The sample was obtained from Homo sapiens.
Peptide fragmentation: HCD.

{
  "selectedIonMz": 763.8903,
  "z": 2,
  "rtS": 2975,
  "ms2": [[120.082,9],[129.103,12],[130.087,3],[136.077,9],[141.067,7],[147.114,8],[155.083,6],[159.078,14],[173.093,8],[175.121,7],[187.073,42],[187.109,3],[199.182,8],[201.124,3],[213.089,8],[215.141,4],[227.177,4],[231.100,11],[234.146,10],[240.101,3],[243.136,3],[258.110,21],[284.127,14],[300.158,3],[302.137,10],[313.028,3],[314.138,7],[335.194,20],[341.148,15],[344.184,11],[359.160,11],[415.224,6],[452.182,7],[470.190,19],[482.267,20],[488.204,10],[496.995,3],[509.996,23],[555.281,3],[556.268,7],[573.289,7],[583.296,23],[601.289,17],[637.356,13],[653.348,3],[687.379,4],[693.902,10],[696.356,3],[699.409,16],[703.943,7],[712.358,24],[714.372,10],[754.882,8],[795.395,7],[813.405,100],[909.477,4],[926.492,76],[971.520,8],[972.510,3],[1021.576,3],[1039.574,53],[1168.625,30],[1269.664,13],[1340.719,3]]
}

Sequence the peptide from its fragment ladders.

The precursor, m/z 763.8903 with charge state 2+, has neutral mass 1525.766 Da.

The y ions, taken from the C-terminus, build up from water plus a proton (19.018):
y1 147.114: +128.096 = K
y2 234.146: +87.032 = S
y3 335.194: +101.048 = T
y4 482.267: +147.073 = F
y6 712.358: +230.091 = maybe E + T, or M + V; order not shown
y7 813.405: +101.047 = T
y8 926.492: +113.087 = L/I
y9 1039.574: +113.082 = L/I
y10 1168.625: +129.051 = E
y11 1269.664: +101.039 = T
y12 1340.719: +71.055 = A
MH+ exceeds the last y ion by 186.05, corresponding to maybe A + D, or E + G; order not shown

Series: b; read from: N-terminus; start: a proton (1.007):
b(n) 187.073: +186.066 = maybe W, or A + D, or E + G; order not shown
b(n) 258.110: +71.037 = A
b(n) 359.160: +101.050 = T
b(n) 488.204: +129.044 = E
b(n) 601.289: +113.085 = L/I
b(n) 714.372: +113.083 = L/I

That gives [gap 186.066]ATELLT[gap 230.091]FTSK; these steps do not settle the rest. Read L as L or I.

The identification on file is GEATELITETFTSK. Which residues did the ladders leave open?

Gap 186.066 -> GE (186.064)
Gap 230.091 -> ET (230.090)
Calculated mass 1525.751 Da; observed 1525.766 Da.

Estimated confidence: 99%
Peak annotations: 120.082 (F immonium), 129.103 (y(1)-H2O), 130.087 (y(1)-NH3), 147.114 (y(1)), 155.083 (internal AT-H2O), 159.078 (a(2)), 173.093 (internal AT), 187.073 (b(2)), 199.182 (internal LI-CO), 213.089 (internal TE-H2O), 215.141 (internal IT), 227.177 (internal LI), 231.100 (internal TE), 234.146 (y(2)), 240.101 (b(3)-H2O), 243.136 (internal EL), 258.110 (b(3)), 284.127 (internal EAT-H2O), 302.137 (internal EAT), 335.194 (y(3)), 341.148 (b(4)-H2O), 344.184 (internal TEL), 359.160 (b(4)), 415.224 (internal ATEL), 470.190 (b(5)-H2O), 482.267 (y(4)), 488.204 (b(5)), 573.289 (a(6)), 601.289 (b(6)), 696.356 (b(7)-H2O), 712.358 (y(6)), 714.372 (b(7)), 754.882 (precursor-H2O++), 795.395 (y(7)-H2O), 813.405 (y(7)), 926.492 (y(8)), 1021.576 (y(9)-H2O), 1039.574 (y(9)), 1168.625 (y(10)), 1269.664 (y(11)), 1340.719 (y(12))